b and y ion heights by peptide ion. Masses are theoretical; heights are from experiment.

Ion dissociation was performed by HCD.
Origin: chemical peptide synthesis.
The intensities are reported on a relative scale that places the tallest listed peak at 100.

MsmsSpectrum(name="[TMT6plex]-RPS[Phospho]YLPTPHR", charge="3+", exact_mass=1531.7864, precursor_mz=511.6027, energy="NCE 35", mzs=np.array([175.119, 193.639, 205.119, 242.166, 304.169, 312.178, 325.665, 386.271, 407.197, 409.231, 463.739, 483.324, 510.278, 607.331, 720.415, 883.478, 926.470]), intensities=np.array([61, 6, 3, 3, 10, 3, 8, 4, 5, 23, 22, 2, 6, 100, 9, 10, 3]), ion=["y1", "b1^2", "y3^2", "b2^2", "y5^2", "y2", "b3^2", "b1", "b4^2", "y3", "b5^2", "b2", "y4", "y5", "y6", "y7", "b5"])

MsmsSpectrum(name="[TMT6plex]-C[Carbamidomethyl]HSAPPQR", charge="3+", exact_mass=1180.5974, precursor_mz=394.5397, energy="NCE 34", mzs=np.array([175.119, 200.619, 249.145, 264.134, 303.178, 307.650, 343.168, 390.201, 400.230, 497.283, 527.260, 568.320, 614.292, 655.352, 685.329]), intensities=np.array([49, 5, 32, 71, 8, 55, 7, 49, 82, 100, 29, 22, 14, 18, 6]), ion=["y1", "y3^2", "y4^2", "b2^2", "y2", "b3^2", "b4^2", "b1", "y3", "y4", "b2", "y5", "b3", "y6", "b4"])

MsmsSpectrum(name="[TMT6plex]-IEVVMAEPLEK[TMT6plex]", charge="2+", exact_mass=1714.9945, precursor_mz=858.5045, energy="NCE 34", mzs=np.array([343.254, 376.276, 472.297, 505.318, 571.365, 618.402, 670.434, 715.455, 801.474, 844.498, 872.511, 915.535, 1001.554, 1046.575, 1098.607, 1145.644, 1211.691, 1244.712, 1340.733, 1373.755]), intensities=np.array([46, 56, 75, 20, 62, 3, 57, 100, 32, 20, 27, 21, 37, 21, 1, 14, 2, 6, 2, 5]), ion=["b1", "y1", "b2", "y2", "b3", "y3", "b4", "y4", "b5", "y5", "b6", "y6", "b7", "y7", "b8", "y8", "b9", "y9", "b10", "y10"])

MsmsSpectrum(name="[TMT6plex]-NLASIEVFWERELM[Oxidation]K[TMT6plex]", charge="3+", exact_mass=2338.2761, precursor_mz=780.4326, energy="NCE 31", mzs=np.array([344.213, 376.276, 457.297, 461.273, 528.334, 741.902, 765.438, 857.493, 942.000, 956.561, 998.542, 1103.630]), intensities=np.array([67, 100, 67, 67, 33, 67, 33, 67, 33, 33, 33, 67]), ion=["b1", "y1", "b2", "y5^2", "b3", "y9^2", "y4", "b6", "y13^2", "b7", "y14^2", "b8"])

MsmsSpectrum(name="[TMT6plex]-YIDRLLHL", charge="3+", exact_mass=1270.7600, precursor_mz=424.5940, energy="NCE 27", mzs=np.array([132.102, 269.161, 326.219, 382.245, 389.226, 393.234, 445.768, 495.329, 502.311, 506.318, 570.840, 621.345, 1003.614]), intensities=np.array([17, 8, 8, 1, 11, 4, 13, 2, 100, 2, 94, 9, 2]), ion=["y1", "y2", "y5^2", "y3", "b4^2", "b1", "b5^2", "y4", "b6^2", "b2", "b7^2", "b3", "b6"])

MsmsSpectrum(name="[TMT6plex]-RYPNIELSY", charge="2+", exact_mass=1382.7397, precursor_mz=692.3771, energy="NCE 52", mzs=np.array([182.081, 269.113, 380.719, 386.271, 437.261, 501.782, 549.335, 646.387, 760.430, 873.514, 1002.557]), intensities=np.array([100, 25, 99, 93, 12, 6, 13, 12, 77, 6, 2]), ion=["y1", "y2", "b4^2", "b1", "b5^2", "b6^2", "b2", "b3", "b4", "b5", "b6"])

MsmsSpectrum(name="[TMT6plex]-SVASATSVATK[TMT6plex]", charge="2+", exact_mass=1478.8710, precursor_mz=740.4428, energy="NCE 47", mzs=np.array([317.202, 376.276, 416.271, 477.323, 487.308, 548.361, 574.340, 645.377, 647.429, 734.461, 746.425, 833.457, 835.509, 906.546, 932.525, 993.578, 1003.562, 1064.615]), intensities=np.array([100, 30, 46, 20, 34, 17, 32, 16, 4, 5, 12, 10, 2, 2, 2, 1, 2, 1]), ion=["b1", "y1", "b2", "y2", "b3", "y3", "b4", "b5", "y4", "y5", "b6", "b7", "y6", "y7", "b8", "y8", "b9", "y9"])

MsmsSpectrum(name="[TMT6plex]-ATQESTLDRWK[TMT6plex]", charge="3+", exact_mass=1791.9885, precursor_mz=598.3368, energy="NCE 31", mzs=np.array([301.207, 359.732, 376.276, 402.255, 530.314, 562.355, 567.827, 616.328, 659.356, 696.378, 746.901, 847.436, 1075.547]), intensities=np.array([20, 100, 40, 10, 10, 60, 60, 30, 50, 10, 30, 20, 60]), ion=["b1", "y3^2", "y1", "b2", "b3", "y2", "y7^2", "b9^2", "b4", "y9^2", "y10^2", "b6", "b8"])

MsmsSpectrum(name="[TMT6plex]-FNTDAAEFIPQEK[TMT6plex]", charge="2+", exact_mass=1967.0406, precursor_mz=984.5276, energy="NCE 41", mzs=np.array([376.276, 377.239, 491.282, 505.318, 592.329, 633.377, 707.356, 730.430, 778.393, 843.514, 849.430, 978.473, 990.582, 1119.625, 1125.541, 1238.625, 1261.699]), intensities=np.array([38, 28, 23, 24, 11, 10, 91, 100, 41, 5, 43, 76, 2, 1, 27, 5, 2]), ion=["y1", "b1", "b2", "y2", "b3", "y3", "b4", "y4", "b5", "y5", "b6", "b7", "y6", "y7", "b8", "b9", "y9"])

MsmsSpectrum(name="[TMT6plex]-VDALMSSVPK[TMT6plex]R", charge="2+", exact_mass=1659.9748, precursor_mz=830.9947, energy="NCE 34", mzs=np.array([175.119, 329.239, 444.266, 451.785, 515.303, 517.305, 532.377, 573.847, 609.366, 628.387, 629.430, 666.879, 728.498, 743.939, 759.427, 815.530, 846.459, 902.562, 933.491, 1032.560, 1033.603, 1146.687, 1217.724, 1332.751]), intensities=np.array([43, 34, 100, 1, 47, 1, 1, 1, 18, 41, 31, 2, 8, 6, 20, 9, 12, 19, 16, 12, 30, 15, 48, 29]), ion=["y1", "b1", "b2", "y6^2", "b3", "y7^2", "y2", "y8^2", "y9^2", "b4", "y3", "y10^2", "y4", "b10^2", "b5", "y5", "b6", "y6", "b7", "b8", "y7", "y8", "y9", "y10"])

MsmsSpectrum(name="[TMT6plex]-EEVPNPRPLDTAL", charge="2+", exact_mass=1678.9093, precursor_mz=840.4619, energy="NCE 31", mzs=np.array([203.139, 359.213, 488.255, 526.290, 587.324, 629.350, 631.359, 688.872, 739.396, 774.915, 798.419, 882.504, 1093.600, 1192.668, 1321.711]), intensities=np.array([1, 12, 25, 11, 28, 6, 4, 100, 8, 13, 12, 5, 19, 6, 4]), ion=["y2", "b1", "b2", "b7^2", "b3", "y6", "b9^2", "b10^2", "b11^2", "b12^2", "b5", "y8", "y10", "y11", "y12"])